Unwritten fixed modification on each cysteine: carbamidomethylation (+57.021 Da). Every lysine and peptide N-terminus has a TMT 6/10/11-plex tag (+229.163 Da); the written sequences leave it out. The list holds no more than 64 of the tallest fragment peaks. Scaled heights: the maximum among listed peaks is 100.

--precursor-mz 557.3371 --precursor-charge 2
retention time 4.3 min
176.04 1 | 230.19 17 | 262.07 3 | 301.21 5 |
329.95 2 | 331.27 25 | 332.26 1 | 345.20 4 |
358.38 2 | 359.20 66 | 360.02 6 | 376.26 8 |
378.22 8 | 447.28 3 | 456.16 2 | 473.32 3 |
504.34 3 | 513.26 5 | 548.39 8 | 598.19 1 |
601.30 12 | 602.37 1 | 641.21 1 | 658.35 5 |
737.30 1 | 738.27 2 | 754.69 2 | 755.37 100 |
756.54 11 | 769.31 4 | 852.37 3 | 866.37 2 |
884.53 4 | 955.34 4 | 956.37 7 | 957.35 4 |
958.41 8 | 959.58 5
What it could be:
  EPGPGAK - very strong, 99%
Molecular formula: C44[13C]8H86N10[15N]2O14 | Mass error: +0.1 ppm | Species: Homo sapiens | Observed mass: 1112.660 Da
Interpreted peaks: 301.21 y4^2 | 331.27 a1 | 359.20 b1 | 360.02 b1 isotope | 376.26 y1 | 378.22 y6^2 | 447.28 y2 | 504.34 y3 | 513.26 b3 | 548.39 parent-18^2 | 601.30 y4 | 602.37 y4 isotope | 658.35 y5 | 755.37 y6 | 756.54 y6 isotope

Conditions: Organism: Homo sapiens. Sample conditions: material: cells (streptavidin-enriched proximity-labeled proteins); genotype: doxycycline-inducible AT1R-APEX overexpression; extract: biotin-streptavidin enrichment; method: TMT multiplexed labeling, Orbitrap. Protease: trypsin. Ions fragmented via CID. Expect fragment mass errors of up to 0.5 m/z.